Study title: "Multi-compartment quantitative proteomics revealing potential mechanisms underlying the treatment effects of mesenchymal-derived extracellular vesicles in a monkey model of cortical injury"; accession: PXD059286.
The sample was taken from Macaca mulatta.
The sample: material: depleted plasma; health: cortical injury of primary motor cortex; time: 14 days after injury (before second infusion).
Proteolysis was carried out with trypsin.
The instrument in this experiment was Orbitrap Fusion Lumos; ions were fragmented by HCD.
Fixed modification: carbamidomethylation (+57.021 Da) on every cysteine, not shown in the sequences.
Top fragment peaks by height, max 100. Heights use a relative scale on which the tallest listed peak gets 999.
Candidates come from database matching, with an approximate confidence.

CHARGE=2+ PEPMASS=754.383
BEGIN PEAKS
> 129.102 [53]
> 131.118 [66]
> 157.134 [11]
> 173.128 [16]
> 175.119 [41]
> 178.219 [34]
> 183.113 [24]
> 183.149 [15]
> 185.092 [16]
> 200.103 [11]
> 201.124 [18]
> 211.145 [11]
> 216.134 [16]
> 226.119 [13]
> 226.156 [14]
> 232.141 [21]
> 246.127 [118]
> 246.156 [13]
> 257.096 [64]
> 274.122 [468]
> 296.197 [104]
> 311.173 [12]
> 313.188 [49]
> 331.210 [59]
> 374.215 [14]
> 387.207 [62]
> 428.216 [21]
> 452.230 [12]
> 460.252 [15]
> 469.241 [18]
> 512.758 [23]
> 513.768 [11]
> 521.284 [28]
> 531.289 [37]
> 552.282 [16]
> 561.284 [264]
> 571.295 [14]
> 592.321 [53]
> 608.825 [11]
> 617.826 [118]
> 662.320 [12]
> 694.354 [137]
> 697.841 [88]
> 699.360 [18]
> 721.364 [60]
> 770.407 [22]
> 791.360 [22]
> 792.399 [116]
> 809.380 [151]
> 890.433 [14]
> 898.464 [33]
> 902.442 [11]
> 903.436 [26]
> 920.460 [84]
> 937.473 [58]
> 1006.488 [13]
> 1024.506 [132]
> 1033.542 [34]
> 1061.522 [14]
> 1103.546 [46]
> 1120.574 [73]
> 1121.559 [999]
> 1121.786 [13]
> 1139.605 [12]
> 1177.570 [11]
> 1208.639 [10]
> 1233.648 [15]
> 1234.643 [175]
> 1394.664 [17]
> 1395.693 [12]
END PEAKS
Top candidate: ICLPSKDYAEVGR (almost certain, 99%)
PTMs: only the fixed ones
Elemental formula: C65H106N18O21S
Monoisotopic mass: 1506.7501 Da
Bonds covered: 12 of 12
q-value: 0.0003
Peptide ends: one end was not made by the enzyme
Assigned peaks:
- 1121.559: y10
- 274.122: b2
- 561.284: y10++
- 1234.643: y11
- 809.380: y7
- 694.354: y6
- 1024.506: y9
- 246.127: a2
- 617.826: y11++
- 697.841: y12++
- 387.207: b3
- 331.210: y3
- 937.473: y8
- 313.188: internal-PSK
- 1103.546: y10-H2O
- 175.119: y1
- 531.289: y5
- 512.758: y9++
- 232.141: y2
- 428.216: internal-PSKD
- 469.241: y8++
- 1394.664: y12
- 216.134: internal-SK
- 552.282: y10-H2O++
- 185.092: internal-PS
- 183.149: internal-LP-CO
- 460.252: y4
- 571.295: b5
- 1006.488: y9-H2O
- 662.320: internal-PSKDYA
- 608.825: y11-H2O++
- 211.145: internal-LP